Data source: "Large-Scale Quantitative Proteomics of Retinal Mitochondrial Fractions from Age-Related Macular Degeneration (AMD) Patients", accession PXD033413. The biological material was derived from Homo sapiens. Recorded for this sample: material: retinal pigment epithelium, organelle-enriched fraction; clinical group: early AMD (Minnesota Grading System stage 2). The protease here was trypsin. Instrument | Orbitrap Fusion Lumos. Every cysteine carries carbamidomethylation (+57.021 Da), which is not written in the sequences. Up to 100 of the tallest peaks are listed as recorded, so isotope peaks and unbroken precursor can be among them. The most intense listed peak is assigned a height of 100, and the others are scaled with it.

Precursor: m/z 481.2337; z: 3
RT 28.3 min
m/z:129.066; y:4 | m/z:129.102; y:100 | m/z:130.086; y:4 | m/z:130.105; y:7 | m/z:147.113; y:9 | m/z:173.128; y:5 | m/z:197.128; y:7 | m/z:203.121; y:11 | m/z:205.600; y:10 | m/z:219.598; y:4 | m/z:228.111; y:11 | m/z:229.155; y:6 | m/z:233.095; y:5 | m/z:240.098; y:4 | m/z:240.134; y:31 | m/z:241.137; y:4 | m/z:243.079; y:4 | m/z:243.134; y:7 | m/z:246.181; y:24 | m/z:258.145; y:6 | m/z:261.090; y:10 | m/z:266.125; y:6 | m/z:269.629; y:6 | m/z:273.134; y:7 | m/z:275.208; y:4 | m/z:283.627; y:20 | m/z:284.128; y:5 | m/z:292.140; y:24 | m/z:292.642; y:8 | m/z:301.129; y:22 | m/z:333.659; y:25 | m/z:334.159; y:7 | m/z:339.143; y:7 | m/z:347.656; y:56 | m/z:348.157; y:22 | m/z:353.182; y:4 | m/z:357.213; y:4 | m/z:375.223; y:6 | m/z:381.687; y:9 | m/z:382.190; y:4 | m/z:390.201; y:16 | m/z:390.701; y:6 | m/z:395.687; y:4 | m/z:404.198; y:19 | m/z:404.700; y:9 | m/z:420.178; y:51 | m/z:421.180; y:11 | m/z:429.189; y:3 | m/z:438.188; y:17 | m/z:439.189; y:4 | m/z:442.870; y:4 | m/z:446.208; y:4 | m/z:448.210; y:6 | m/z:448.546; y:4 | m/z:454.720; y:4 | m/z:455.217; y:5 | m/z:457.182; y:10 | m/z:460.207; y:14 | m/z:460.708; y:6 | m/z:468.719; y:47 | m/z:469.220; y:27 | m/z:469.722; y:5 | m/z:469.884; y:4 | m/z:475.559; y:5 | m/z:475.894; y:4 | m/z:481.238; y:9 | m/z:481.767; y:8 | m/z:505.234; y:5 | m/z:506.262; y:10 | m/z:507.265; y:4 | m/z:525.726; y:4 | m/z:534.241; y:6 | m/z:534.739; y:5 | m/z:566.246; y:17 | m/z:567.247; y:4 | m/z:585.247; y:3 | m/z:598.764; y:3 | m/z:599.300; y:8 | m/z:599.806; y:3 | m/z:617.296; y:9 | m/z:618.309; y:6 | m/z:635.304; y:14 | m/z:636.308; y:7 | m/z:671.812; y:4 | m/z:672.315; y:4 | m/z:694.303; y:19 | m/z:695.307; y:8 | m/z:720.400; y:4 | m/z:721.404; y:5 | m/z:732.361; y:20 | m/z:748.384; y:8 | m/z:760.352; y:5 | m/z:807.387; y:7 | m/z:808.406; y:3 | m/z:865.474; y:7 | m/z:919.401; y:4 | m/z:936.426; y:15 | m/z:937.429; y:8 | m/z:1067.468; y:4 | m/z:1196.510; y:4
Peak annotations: 246.18 y2+, 375.22 y3+, 506.26 y4+, 635.30 y5+, 748.38 y6+, 301.13 b2+, 438.19 b3+, 219.60 b3++, 566.25 b4+, 283.63 b4++, 694.30 b5+, 347.66 b5++, 807.39 b6+, 404.20 b6++, 936.43 b7+, 468.72 b7++, 1067.47 b8+, 534.24 b8++, 1196.51 b9+, 598.76 b9++, 229.16 y2-NH3+, 357.21 y3-H2O+, 617.30 y5-H2O+, 420.18 b3-H2O+, 339.14 b5-NH3++, 395.69 b6-NH3++, 919.40 b7-NH3+, 460.21 b7-NH3++, 525.73 b8-NH3++, 273.13 a2+, 475.56 prec-NH3+++, 481.24 prec+++, 233.10 internal EM-CO, 240.13 internal EK-H2O, 243.08 internal EM-H2O, 243.13 internal IE, 258.15 internal EK, 261.09 internal EM, 266.13 internal HQ, 429.19 internal YHQ, 507.27 internal HQQI, 241.14 internal EK-H2O iso1, 284.13 b4++ iso1, 348.16 b5++ iso1, 404.70 b6++ iso1, 421.18 b3-H2O+ iso1, 439.19 b3+ iso1, 460.71 b7-NH3++ iso1, 469.22 b7++ iso1, 469.72 b7++ iso2, 475.89 prec-NH3+++ iso1, 534.74 b8++ iso1, 567.25 b4+ iso1, 636.31 y5+ iso1, 695.31 b5+ iso1, 937.43 b7+ iso1
First choice: HYHQQIEMEKV
Posterior probability: 99%
Alternative assignments: none close
Modified residues: none
Calculated monoisotopic mass: 1440.6820 Da
Precursor mass error: -1.9 ppm
Cleavages seen: 8 of 10
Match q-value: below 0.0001
From protein: Sushi domain-containing protein 5 (SUSD5, O60279)
Residues: 619-629
Order not shown by the fragments: H1-Y2, K10-V11